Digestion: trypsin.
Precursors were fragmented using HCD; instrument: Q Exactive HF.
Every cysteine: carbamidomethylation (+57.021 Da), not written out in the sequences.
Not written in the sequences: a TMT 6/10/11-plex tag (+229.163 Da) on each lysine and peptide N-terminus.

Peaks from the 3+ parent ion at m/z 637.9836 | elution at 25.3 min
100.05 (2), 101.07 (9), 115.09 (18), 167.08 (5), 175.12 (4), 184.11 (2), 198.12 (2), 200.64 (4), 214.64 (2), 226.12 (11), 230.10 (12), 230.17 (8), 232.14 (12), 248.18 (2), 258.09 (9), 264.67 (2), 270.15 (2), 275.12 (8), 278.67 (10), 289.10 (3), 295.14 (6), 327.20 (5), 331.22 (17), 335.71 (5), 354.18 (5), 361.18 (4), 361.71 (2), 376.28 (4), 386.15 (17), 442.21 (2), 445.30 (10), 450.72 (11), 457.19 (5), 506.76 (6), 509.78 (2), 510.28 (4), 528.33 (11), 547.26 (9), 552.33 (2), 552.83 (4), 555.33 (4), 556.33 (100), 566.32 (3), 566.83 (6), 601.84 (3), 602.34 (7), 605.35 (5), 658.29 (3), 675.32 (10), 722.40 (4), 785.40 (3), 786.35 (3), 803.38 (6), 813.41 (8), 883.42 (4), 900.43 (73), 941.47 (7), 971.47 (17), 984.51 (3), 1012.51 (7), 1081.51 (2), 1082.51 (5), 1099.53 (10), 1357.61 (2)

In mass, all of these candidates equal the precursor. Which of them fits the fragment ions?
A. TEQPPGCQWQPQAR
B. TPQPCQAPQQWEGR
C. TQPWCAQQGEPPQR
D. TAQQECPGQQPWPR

TPQPCQAPQQWEGR, candidate B. For the b and y ions, the match counts are 3 for A, 15 for B, 3 for C and 2 for D.

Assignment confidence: very high
Matched peaks: immonium Q = 101.07, y1 = 175.12, PQ-CO internal = 198.12, PQ internal = 226.12, PC-CO internal = 230.10, tag ion = 230.17, y2 = 232.14, PC internal = 258.09, CQ internal = 289.10, b1 = 331.22, PQQ internal = 354.18, y3 = 361.18, QPC internal = 386.15, y7-NH3++ = 442.21, y7++ = 450.72, PCQA internal = 457.19, a3 = 528.33, y4 = 547.26, b3 = 556.33, y5-NH3 = 658.29, y5 = 675.32, y6-NH3 = 786.35, y6 = 803.38, b5 = 813.41, y7-NH3 = 883.42, y7 = 900.43, b6 = 941.47, y8 = 971.47, a7 = 984.51, b7 = 1012.51, y9-NH3 = 1082.51, y9 = 1099.53